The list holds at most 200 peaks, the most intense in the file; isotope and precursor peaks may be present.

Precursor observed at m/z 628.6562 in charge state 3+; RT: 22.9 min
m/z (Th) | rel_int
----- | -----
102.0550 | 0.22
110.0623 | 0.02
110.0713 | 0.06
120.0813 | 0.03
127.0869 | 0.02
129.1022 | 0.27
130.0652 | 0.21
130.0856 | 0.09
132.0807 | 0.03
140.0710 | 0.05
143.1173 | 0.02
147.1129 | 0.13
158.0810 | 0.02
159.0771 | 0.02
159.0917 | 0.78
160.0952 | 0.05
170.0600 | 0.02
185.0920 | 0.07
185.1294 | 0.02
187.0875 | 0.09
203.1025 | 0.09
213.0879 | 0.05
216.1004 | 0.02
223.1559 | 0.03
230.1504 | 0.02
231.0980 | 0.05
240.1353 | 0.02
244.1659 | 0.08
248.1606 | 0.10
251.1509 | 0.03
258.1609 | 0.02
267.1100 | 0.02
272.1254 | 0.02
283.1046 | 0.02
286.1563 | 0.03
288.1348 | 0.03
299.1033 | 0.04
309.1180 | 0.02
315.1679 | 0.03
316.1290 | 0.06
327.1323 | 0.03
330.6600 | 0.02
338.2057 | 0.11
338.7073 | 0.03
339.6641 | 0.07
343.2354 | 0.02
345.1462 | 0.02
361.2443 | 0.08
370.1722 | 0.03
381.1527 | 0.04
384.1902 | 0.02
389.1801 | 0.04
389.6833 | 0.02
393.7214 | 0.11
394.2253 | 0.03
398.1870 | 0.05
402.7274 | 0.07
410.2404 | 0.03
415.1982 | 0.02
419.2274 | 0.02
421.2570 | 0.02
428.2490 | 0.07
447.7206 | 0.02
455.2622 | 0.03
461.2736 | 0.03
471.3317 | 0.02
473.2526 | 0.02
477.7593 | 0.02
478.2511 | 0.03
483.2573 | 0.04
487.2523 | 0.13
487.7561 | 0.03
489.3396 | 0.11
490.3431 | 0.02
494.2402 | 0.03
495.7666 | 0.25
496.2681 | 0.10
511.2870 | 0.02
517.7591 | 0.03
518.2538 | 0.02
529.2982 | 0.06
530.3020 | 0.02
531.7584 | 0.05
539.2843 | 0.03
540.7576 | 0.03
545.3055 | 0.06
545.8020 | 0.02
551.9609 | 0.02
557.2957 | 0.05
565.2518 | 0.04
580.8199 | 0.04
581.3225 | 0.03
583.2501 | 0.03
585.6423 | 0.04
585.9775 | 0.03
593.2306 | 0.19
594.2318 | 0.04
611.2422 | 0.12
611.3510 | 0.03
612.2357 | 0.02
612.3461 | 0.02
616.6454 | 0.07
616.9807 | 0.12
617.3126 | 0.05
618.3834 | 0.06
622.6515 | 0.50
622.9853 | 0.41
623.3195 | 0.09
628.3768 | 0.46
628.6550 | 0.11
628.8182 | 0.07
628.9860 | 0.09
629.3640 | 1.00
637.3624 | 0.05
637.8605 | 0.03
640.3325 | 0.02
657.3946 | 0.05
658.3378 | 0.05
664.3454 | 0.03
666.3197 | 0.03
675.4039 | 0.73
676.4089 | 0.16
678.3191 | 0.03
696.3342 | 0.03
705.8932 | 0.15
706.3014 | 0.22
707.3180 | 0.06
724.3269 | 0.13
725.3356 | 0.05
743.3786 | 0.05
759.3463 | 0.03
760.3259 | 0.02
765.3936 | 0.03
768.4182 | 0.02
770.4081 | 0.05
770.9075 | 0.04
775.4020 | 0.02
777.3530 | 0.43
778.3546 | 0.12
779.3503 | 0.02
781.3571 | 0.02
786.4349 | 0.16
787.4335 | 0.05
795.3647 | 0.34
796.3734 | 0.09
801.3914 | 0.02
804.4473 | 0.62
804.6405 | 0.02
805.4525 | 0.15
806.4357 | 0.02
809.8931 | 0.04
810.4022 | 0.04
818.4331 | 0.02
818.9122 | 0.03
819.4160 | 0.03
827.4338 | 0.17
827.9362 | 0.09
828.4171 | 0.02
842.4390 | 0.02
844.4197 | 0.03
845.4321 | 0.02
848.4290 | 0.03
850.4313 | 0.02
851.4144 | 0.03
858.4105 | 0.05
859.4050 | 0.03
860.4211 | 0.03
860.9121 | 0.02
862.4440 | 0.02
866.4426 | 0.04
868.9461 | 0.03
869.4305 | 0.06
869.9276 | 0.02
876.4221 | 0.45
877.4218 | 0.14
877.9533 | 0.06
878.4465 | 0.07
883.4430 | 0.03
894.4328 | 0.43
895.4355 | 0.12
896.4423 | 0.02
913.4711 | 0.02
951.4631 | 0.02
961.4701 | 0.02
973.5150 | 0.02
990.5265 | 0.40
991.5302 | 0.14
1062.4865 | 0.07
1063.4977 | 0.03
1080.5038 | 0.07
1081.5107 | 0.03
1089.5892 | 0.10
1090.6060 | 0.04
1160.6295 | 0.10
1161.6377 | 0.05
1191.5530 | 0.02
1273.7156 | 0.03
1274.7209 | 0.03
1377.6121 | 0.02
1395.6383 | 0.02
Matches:
#1 ETNEHIAVWEGEKLTK | 0.99
Mods: none | Matched intensity: 72% | Cleavages seen: 15 of 15 | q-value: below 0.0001
Fragment ions:
immonium W 159.0917
y6 675.4039
y7 804.4473
precursor-H2O^3+ 622.6515
b8-H2O 876.4221
b7-H2O 777.3530
b8 894.4328
precursor-H2O^3+ 13C 622.9853
y8 990.5265
b7 795.3647
y1-H2O 129.1022
y8^2+ 495.7666
a1 102.0550
b5-H2O 593.2306
y14^2+ 827.4338
y7-H2O 786.4349
y6 13C 676.4089
y7 13C 805.4525
y12^2+ 705.8932
b8-H2O 13C 877.4218
y8 13C 991.5302
y8-NH3^2+ 487.2523
b6 724.3269
y1 147.1129
b8 13C 895.4355
b7-H2O 13C 778.3546
b5 611.2422
y6^2+ 338.2057
precursor^3+ 628.6550
y4 489.3396
y7-H2O^2+ 393.7214
y10 1160.6295
y2 248.1606
y8^2+ 13C 496.2681
y9 1089.5892
precursor-H2O^3+ 13C2 623.3195
a2 203.1025
y14^2+ 13C 827.9362
y1-NH3 130.0856
precursor^3+ 13C 628.9860
b7 13C 796.3734
y3 361.2443
y7^2+ 402.7274
b9 1080.5038
GEKL internal 428.2490
b15^2+ 869.4305
y9^2+ 545.3055
immonium H 110.0713
WE internal 316.1290
y15^2+ 877.9533
y5 618.3834
immonium W 13C 160.0952
b2-H2O 213.0879
y11^2+ 637.3624
b6 13C 725.3356
y10 13C 1161.6377
b7^2+ 398.1870
y7-H2O 13C 787.4335
y6-H2O 657.3946
y13^2+ 770.4081
b2 231.0980
b9-H2O^2+ 531.7584
b14-H2O^2+ 809.8931
NEH internal 381.1527
y10^2+ 580.8199
b5-H2O 13C 594.2318
b7-H2O^2+ 389.1801
a8 866.4426
y15^3+ 585.6423
b14-H2O^2+ 13C 810.4022
y13^2+ 13C 770.9075
HI internal 251.1509
b3-H2O 327.1323
b9 13C 1081.5107
y6^2+ 13C 338.7073
y8-NH3^2+ 13C 487.7561
b15-H2O^2+ 860.4211
a5 583.2501
y15^3+ 13C 585.9775
VW internal 286.1563
GEK internal 315.1679
y7-H2O^2+ 13C 394.2253
y10^2+ 13C 581.3225
b9^2+ 540.7576
y11 1273.7156
a6 696.3342
WE-CO internal 288.1348
HI-CO internal 223.1559
y15-H2O^2+ 868.9461
y11^2+ 13C 637.8605
y11 13C 1274.7209
EH internal 267.1100
y9^2+ 13C 545.8020
b7-H2O^2+ 13C 389.6833
y14^3+ 551.9609
y3-H2O 343.2354
IA internal 185.1294
b8^2+ 447.7206
y4 13C 490.3431
y4-H2O 471.3317
y14-H2O^2+ 818.4331
b15^2+ 13C 869.9276
b8 13C2 896.4423
HIAV internal 421.2570
y2-H2O 230.1504
VW-CO internal 258.1609
b12-H2O 1377.6121
b15-NH3^2+ 860.9121
VWE internal 415.1982
b10-H2O 1191.5530

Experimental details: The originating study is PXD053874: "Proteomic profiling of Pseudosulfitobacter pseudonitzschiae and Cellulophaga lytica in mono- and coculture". The study covers Cellulophaga lytica and Pseudosulfitobacter pseudonitzschiae. Recorded for this sample: material: cells from agar colonies; medium: RMAR agar (1.2% agar). Proteins were subjected to digestion with trypsin. Fragment spectra were generated by HCD and measured on Orbitrap Exploris 480.